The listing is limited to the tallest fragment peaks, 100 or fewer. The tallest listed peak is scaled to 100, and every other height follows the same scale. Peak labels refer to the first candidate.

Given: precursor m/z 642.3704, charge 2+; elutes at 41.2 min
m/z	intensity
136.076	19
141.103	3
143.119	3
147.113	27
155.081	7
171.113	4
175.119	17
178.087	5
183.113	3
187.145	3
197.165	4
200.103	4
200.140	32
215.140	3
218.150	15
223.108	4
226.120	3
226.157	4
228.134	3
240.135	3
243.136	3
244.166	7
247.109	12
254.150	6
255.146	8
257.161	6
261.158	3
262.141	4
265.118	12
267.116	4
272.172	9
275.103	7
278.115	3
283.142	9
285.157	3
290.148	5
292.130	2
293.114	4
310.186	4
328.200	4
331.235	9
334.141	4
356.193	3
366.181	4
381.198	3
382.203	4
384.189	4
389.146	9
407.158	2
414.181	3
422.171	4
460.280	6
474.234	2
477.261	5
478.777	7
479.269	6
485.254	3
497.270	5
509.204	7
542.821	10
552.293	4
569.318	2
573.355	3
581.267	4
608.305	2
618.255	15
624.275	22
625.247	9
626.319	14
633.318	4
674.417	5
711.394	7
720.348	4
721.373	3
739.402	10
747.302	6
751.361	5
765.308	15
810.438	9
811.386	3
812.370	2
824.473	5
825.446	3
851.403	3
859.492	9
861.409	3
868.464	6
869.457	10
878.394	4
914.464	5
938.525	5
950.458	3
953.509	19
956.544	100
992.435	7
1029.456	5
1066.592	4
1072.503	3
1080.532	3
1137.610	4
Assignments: y1 = 147.113; b3 = 200.103; y2-H2O = 200.140; y2 = 218.150; int(GAK) = 257.161; int(PGQ) = 283.142; b4-H2O = 310.186; b4 = 328.200; y3 = 331.235; b8++ = 356.193; int(PGQT) = 384.189; y4 = 460.280; b10++ = 477.261; y9++ = 478.777; int(PGQTL) = 497.270; y10++ = 542.821; b12++ = 569.318; y5 = 573.355; int(PGQTLE) = 626.319; y6 = 674.417; b9 = 824.473; y8 = 859.492; y9-H2O = 938.525; b10 = 953.509; y9 = 956.544; b11 = 1066.592
Proposed peptides:
#1 AGAKPGQTLELAK [high]
PTMs: none | Molecular formula: C56H98N16O18 | Precursor error: +1.4 ppm | Explained intensity: 44% | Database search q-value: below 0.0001 | Measured neutral mass: 1282.726 Da | Stretches of unproven order: A1-A3, G6-Q7

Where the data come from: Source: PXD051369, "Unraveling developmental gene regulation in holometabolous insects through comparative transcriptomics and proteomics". The sample was sourced from Bombyx mori. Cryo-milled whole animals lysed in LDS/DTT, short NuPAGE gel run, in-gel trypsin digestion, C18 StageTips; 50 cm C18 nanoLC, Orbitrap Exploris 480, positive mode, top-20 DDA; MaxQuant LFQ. Recorded for this sample: material: whole animal; time: pupa, day 3 post-pupation; stage: pupa. The digestion used trypsin. Which instrument and fragmentation? Orbitrap Exploris 480 and HCD.